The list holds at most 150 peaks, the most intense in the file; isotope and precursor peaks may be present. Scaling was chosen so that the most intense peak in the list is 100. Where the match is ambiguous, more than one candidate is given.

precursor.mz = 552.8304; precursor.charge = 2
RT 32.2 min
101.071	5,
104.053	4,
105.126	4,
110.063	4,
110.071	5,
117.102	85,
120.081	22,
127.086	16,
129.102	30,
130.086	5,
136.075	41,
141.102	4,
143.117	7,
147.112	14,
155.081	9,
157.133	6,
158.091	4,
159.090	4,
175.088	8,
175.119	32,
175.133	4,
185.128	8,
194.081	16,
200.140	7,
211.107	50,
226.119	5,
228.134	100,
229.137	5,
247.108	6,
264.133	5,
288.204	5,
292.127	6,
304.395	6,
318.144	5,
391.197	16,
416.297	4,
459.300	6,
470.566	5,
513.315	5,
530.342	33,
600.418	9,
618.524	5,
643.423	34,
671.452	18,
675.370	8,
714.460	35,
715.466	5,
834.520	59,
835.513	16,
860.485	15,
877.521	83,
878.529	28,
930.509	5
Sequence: VQYALAK[Carbamyl]IR (85%); else none of these (15%)
Modified residues: carbamylation on K7; Elemental formula: C50H85N15O13; Mass error: +1.0 ppm; Share of listed intensity explained: 58%; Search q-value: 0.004; Neutral mass: 1103.646 Da; Residues whose order the peaks leave open: V1-Q2
Peak assignments:
228.134,b2
877.521,y7
211.107,b2-NH3
136.075,imm. Y
714.460,y6
643.423,y5
530.342,y4
175.119,y1
878.529,y7 isotope
391.197,b3
860.485,y7-NH3
185.128,int(AL)
200.140,a2
157.133,int(AL-CO)
292.127,int(QY)
459.300,y3
288.204,y2
229.137,b2 isotope
513.315,y4-NH3
715.466,y6 isotope
264.133,int(QY-CO)
101.071,imm. Q
158.091,y1-NH3

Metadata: Taxon: Prorocentrum donghaiense. Metaproteomic comparison of field-collected cells of the bloom-forming marine dinoflagellate Prorocentrum donghaiense at non-bloom, mid-bloom and late-bloom stages, asking how high biomass growth is sustained under low CO2 and inorganic nutrients. The deposited runs appear to be high-pH fractions of peptide samples. Sample details: material: cells (field phytoplankton); setting: coastal sea, dinoflagellate bloom area; extract: tryptic peptides, high-pH reversed-phase fraction. Protein cleavage by trypsin. Which instrument and fragmentation? Q Exactive HF and HCD.